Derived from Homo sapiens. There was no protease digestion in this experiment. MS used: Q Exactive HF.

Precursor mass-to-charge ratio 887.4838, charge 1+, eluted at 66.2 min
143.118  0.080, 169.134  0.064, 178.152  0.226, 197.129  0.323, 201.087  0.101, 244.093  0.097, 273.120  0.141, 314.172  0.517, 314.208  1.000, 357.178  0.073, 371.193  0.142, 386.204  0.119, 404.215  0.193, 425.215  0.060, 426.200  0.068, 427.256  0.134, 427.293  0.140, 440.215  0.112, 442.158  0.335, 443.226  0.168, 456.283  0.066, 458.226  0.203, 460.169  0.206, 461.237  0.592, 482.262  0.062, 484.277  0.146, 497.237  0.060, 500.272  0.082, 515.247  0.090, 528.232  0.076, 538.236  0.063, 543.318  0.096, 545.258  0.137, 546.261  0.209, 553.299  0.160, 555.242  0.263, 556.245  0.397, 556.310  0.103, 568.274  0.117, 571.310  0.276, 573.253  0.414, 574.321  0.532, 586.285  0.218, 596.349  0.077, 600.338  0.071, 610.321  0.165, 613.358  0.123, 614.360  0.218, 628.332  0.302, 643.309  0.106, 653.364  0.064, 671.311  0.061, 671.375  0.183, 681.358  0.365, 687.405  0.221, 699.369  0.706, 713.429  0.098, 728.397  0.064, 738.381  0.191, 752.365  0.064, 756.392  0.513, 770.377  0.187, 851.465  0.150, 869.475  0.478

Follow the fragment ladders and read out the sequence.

The precursor at m/z 887.4838, charge 1+, has a neutral mass of 886.477 Da.

y ions, from the C-terminus, starting at water plus a proton (19.018):
y(n) 404.215: +385.197 = residues left unassigned
y(n) 461.237: +57.022 = G
y(n) 574.321: +113.084 = L/I
y(n) 687.405: +113.084 = L/I
Step from the final y ion to the whole peptide (MH+): 200.08 = a gap that may be A + E, or C + P (this step gives no order)

b ladder from the N-terminus, baseline proton = 1.007:
b2 201.087: +200.080 = a gap that may be A + E, or C + P (this step gives no order)
b3 314.172: +113.085 = L/I
b4 427.256: +113.084 = L/I
b5 484.277: +57.021 = G
b6 571.310: +87.033 = S
b7 628.332: +57.022 = G
b8 699.369: +71.037 = A
b9 756.392: +57.023 = G
Last b ion to MH+ minus water: 113.08 = L/I

Partial sequence: (200.080 Da)LLGSGAGL. Any L could be I.

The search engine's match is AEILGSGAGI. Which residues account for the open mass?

Gap 200.080 -> AE (200.080)
Calculated mass 886.476 Da; observed 886.477 Da.

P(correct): 99%
Peaks accounted for: 201.087: b2+ | 273.120: internal GSGA | 314.172: b3+ | 386.204: y5-H2O+ | 404.215: y5+ | 427.256: b4+ | 443.226: y6-H2O+ | 456.283: a5+ | 461.237: y6+ | 484.277: b5+ | 543.318: a6+ | 553.299: b6-H2O+ | 556.310: y7-H2O+ | 571.310: b6+ | 574.321: y7+ | 600.338: a7+ | 610.321: b7-H2O+ | 628.332: b7+ | 671.375: a8+ | 681.358: b8-H2O+ | 687.405: y8+ | 699.369: b8+ | 728.397: a9+ | 738.381: b9-H2O+ | 756.392: b9+ | 869.475: precursor-H2O+